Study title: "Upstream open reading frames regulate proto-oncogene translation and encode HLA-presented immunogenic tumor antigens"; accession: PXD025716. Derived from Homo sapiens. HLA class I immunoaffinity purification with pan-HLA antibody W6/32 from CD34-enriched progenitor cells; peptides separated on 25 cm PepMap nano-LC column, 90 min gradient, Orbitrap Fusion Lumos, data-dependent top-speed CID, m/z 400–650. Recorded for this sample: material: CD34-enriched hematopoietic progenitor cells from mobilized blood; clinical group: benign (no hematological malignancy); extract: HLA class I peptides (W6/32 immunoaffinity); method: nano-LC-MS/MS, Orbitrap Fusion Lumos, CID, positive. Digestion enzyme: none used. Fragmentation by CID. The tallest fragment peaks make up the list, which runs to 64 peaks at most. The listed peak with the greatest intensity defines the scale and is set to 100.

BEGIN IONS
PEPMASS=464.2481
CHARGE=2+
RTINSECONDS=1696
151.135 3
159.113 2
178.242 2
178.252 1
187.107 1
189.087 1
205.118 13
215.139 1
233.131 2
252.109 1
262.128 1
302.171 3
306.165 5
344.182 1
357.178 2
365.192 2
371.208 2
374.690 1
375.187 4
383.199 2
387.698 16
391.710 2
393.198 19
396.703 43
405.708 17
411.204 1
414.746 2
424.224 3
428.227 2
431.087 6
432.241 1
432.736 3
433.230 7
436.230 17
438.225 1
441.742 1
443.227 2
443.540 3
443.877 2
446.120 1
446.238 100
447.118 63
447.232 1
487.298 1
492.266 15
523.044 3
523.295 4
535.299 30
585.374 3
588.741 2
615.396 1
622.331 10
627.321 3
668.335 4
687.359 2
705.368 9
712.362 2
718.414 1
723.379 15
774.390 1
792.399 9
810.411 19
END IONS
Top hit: NHAIVSTSV
Match probability: 99%
Monoisotopic mass: 926.4821 Da
Backbone bonds with an ion: 6 of 8
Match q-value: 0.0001
Observed mass: 926.482 Da
Residues whose order the peaks leave open: N1-H2, A3-I4
Ions assigned:
y2-H2O: 187.107
internal ST: 189.087
y2: 205.118
b2: 252.109
y3: 306.165
y4-H2O: 375.187
y4: 393.198
b8-H2O++: 396.703
b8++: 405.708
b4: 436.230
y5: 492.266
b5: 535.299
b6: 622.331
b7-H2O: 705.368
b7: 723.379
b8-H2O: 792.399
b8: 810.411